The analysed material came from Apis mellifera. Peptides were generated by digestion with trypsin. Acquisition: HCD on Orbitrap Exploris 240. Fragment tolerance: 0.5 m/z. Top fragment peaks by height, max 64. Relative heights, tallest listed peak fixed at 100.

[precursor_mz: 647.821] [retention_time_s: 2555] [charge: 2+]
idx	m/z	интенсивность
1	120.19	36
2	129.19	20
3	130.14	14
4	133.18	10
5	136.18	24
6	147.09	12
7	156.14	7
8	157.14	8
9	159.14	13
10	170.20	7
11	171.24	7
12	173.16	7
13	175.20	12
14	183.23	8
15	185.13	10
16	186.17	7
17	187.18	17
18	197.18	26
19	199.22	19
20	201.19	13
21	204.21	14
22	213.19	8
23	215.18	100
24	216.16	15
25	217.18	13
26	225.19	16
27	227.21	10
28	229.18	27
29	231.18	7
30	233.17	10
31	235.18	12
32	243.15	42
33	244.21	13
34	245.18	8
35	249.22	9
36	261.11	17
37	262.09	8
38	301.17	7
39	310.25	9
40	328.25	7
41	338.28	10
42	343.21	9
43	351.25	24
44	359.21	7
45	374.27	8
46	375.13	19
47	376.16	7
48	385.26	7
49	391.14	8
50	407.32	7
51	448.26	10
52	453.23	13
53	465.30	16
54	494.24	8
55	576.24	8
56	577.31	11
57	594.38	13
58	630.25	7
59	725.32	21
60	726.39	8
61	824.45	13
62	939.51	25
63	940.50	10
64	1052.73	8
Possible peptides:
1. ELIDVMENFGK (confidence 99%)
Modifications: none
Explained intensity: 49%
Bond coverage: 9 of 10
Source protein: Procollagen-lysine,2-oxoglutarate 5-dioxygenase 3 isoform X3 (LOC100578909, A0A7M7IH56)
Location: 576-586
Species: Apis mellifera
Observed mass: 1293.627 Da
Residues whose order the peaks leave open: E1-L2
Peak annotations:
m/z 215.18: a2+
m/z 243.15: b2+
m/z 120.19: imm(F)
m/z 939.51: y8+
m/z 351.25: y3+
m/z 725.32: y6+
m/z 129.19: y1-H2O+
m/z 187.18: y2-NH3+
m/z 225.19: b2-H2O+
m/z 465.30: y4+
m/z 204.21: y2+
m/z 824.45: y7+
m/z 453.23: b4-H2O+
m/z 594.38: y5+
m/z 147.09: y1+
m/z 577.31: y5-NH3+
m/z 940.50: y8+ iso1
m/z 338.28: b3-H2O+
m/z 448.26: y4-NH3+
m/z 726.39: y6+ iso1
m/z 328.25: a3+